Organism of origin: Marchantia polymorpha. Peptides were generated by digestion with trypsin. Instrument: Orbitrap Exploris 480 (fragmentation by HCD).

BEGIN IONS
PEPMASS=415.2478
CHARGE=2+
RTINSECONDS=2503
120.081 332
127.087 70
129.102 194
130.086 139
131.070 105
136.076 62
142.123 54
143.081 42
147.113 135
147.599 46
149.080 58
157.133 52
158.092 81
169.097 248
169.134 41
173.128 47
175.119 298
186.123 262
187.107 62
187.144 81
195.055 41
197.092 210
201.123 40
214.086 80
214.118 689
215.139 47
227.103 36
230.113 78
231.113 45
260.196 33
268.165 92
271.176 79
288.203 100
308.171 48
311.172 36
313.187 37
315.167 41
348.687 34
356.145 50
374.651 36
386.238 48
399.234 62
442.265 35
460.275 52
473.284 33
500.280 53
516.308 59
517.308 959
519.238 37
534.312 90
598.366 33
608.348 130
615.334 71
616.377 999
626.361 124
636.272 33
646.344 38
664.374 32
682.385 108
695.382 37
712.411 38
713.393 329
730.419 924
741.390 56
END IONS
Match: VNVTQLR
Confidence: 0.95
Monoisotopic mass: 828.4818 Da
Error: -0.8 ppm
Intensity explained: 62%
Backbone bonds with an ion: 5 of 6
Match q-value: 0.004
Neutral mass: 828.481 Da
Stretches of unproven order: T4-Q5
What each peak is: y1-NH3 at 158.09, int(VT-CO) at 173.13, y1 at 175.12, a2 at 186.12, b2-NH3 at 197.09, int(VT) at 201.12, b2 at 214.12, int(TQ) at 230.11, y2-NH3 at 271.18, y2 at 288.20, b3 at 313.19, int(NVT) at 315.17, y3-NH3 at 399.23, int(VTQL) at 442.27, y4-NH3 at 500.28, y4 at 517.31, y5-H2O at 598.37, y5 at 616.38, y6-H2O at 712.41, y6-NH3 at 713.39, y6 at 730.42